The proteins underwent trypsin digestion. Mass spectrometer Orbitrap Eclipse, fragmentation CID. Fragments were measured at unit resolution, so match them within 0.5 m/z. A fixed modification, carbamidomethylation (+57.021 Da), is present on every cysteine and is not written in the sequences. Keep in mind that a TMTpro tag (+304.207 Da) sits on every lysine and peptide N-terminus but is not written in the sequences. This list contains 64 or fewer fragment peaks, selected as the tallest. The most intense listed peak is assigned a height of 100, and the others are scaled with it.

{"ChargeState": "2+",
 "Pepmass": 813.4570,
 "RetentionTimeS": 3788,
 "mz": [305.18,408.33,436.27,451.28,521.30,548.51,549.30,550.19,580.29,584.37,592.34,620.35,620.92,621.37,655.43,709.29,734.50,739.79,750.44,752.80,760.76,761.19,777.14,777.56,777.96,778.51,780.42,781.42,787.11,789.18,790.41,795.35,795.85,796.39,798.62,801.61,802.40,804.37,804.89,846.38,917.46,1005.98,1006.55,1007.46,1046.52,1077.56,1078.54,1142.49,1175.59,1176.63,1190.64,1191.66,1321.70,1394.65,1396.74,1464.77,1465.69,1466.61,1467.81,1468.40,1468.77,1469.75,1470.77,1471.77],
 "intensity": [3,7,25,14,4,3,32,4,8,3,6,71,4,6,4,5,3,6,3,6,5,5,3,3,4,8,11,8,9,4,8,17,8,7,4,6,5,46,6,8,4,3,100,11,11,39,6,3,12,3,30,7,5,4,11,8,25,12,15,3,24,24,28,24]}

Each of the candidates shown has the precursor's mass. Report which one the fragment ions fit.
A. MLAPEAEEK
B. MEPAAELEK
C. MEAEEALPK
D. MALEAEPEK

Selected: A, MLAPEAEEK. Tally of matched b and y ions: 14 for A, 7 for B, 6 for C and 8 for D.

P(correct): 99%
Explained peaks:
y1 451.28
y2 580.29
y3 709.29
y4 780.42
y6 1006.55
y7 1077.56
y8 1190.64
b1 436.27
b2 549.30
b3 620.35
b5 846.38
b6 917.46
b7 1046.52
b8 1175.59
a1 408.33
a2 521.30
a3 592.34
parent-H2O²⁺ 804.37
b2 isotope 550.19
y6 isotope 1007.46
y7 isotope 1078.54
b8 isotope 1176.63
y8 isotope 1191.66